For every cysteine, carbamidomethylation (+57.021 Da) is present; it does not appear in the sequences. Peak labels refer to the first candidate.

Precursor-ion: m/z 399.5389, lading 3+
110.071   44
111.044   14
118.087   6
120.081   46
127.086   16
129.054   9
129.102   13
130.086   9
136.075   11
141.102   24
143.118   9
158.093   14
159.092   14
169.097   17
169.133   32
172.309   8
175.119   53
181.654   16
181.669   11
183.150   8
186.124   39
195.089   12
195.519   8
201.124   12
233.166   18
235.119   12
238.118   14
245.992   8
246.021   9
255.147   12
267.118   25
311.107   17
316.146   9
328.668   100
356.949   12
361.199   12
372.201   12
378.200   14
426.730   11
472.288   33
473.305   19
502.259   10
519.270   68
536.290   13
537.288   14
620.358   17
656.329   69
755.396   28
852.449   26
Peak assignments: imm H = 110.071, y1-NH3 = 158.093, imm W = 159.092, y1 = 175.119, a2 = 186.124, int. HG = 195.089, y5 2+ = 328.668, y2 = 361.199, y6 2+ = 378.200, y7 2+ = 426.730, y4 = 519.270, y5 = 656.329, y6 = 755.396, y7 = 852.449
Proposed sequence: NVMPVHGTWR
Est. probability: 0.99
Modified residues: none
Formula: C53H81N17O13S
Theoretical neutral mass: 1195.5920 Da
Backbone bonds with an ion: 6 of 9
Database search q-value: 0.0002
Precursor neutral mass: 1195.595 Da

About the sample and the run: This sample is of Mycobacterium tuberculosis H37Rv origin. The proteins were cleaved with trypsin. Source instrument: Orbitrap Eclipse.